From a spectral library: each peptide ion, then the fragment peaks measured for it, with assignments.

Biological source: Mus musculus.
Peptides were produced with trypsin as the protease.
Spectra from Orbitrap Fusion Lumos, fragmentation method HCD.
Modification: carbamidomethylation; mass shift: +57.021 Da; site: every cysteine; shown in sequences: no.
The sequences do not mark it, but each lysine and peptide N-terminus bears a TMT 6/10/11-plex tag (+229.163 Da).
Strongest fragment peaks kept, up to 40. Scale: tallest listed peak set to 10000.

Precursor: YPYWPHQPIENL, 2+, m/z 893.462
159.092 ... 2559 <Imm-W>
178.203 ... 2878
183.149 ... 3389 <internal-PI-CO>
207.124 ... 2046 <internal-PH-CO>
211.144 ... 1798 <internal-PI>
230.170 ... 7461 <intact tag>
235.119 ... 4395 <internal-PH>
252.145 ... 1013
261.124 ... 653 <internal-PY>
266.125 ... 1053 <internal-HQ>
294.145 ... 1108
340.187 ... 1177 <internal-PIE>
363.178 ... 2192 <internal-PHQ>
365.239 ... 2134 <a(1)>
376.276 ... 1526
393.234 ... 6211 <b(1)>
447.202 ... 669 <internal-PYW>
455.214 ... 1219
490.287 ... 1102 <b(2)>
523.277 ... 663
523.778 ... 953
537.274 ... 1030 <b(6)++>
537.776 ... 1378 <b(6)++ isotope>
544.330 ... 887
545.788 ... 1072
546.289 ... 1777
585.325 ... 995 <y(5)>
601.804 ... 1469
625.355 ... 2096 <a(3)>
653.350 ... 8149 <b(3)>
807.423 ... 994
811.434 ... 4736 <a(4)>
839.428 ... 10000 <b(4)>
1046.548 ... 961
1073.539 ... 1281 <b(6)>
1074.543 ... 1747
1091.569 ... 742
1202.602 ... 767
1356.698 ... 661
1382.673 ... 707
Reliability: 99%

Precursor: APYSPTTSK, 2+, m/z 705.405
175.119 ... 2200
178.205 ... 1020
191.085 ... 891
217.082 ... 881
219.080 ... 2552
230.077 ... 1261
230.170 ... 10000 <intact tag>
233.128 ... 1054
245.124 ... 974
273.212 ... 4200 <a(1)>
290.117 ... 1247
301.207 ... 5436 <b(1)>
345.104 ... 4212
361.220 ... 4501
376.276 ... 4537 <y(1)>
463.308 ... 3275 <y(2)>
504.334 ... 2070
535.234 ... 1597
561.324 ... 1067 <b(3)>
564.356 ... 1851 <y(3)>
590.289 ... 5009
606.271 ... 838
648.355 ... 2077 <b(4)>
665.403 ... 819 <y(4)>
677.344 ... 1442
687.306 ... 932
688.290 ... 1012
690.415 ... 2153
762.456 ... 5912 <y(5)>
791.482 ... 929
819.456 ... 1298
849.487 ... 3295 <y(6)>
920.503 ... 2504
991.540 ... 1641
1012.550 ... 1229 <y(7)>
1109.603 ... 8005 <y(8)>
1120.582 ... 1014
1180.640 ... 910
1252.674 ... 2161
1255.684 ... 2217
Reliability: 99%

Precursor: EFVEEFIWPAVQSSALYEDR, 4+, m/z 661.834
120.081 ... 4053 <Imm-F>
132.081 ... 517
136.076 ... 858 <Imm-Y>
141.102 ... 1427 <internal-PA-CO>
159.092 ... 4624 <Imm-W>
169.097 ... 2683 <internal-PA>
170.060 ... 443
175.119 ... 2207 <y(1)>
178.199 ... 1339
178.206 ... 1267
230.170 ... 508 <intact tag>
268.166 ... 1116 <internal-PAV>
273.119 ... 466 <y(2)-NH3>
290.146 ... 1490 <y(2)>
355.177 ... 865 <internal-WPA>
359.213 ... 1383 <b(1)>
376.276 ... 528
396.224 ... 697 <internal-PAVQ>
419.189 ... 897 <y(3)>
478.287 ... 454 <a(2)>
506.282 ... 2576 <b(2)>
577.355 ... 688 <a(3)>
582.252 ... 3506 <y(4)>
605.350 ... 2705 <b(3)>
695.336 ... 2106 <y(5)>
734.393 ... 4124 <b(4)>
766.373 ... 1766 <y(6)>
835.440 ... 1438 <a(5)>
853.405 ... 1593 <y(7)>
863.435 ... 10000 <b(5)>
940.437 ... 3572 <y(8)>
982.508 ... 1229 <a(6)>
1010.503 ... 6494 <b(6)>
1050.484 ... 429 <y(9)-H2O>
1051.475 ... 710 <y(9)-NH3>
1068.495 ... 2155 <y(9)>
1123.587 ... 2820 <b(7)>
1167.563 ... 1206 <y(10)>
1238.601 ... 997 <y(11)>
1335.653 ... 1186 <y(12)>
Reliability: 99%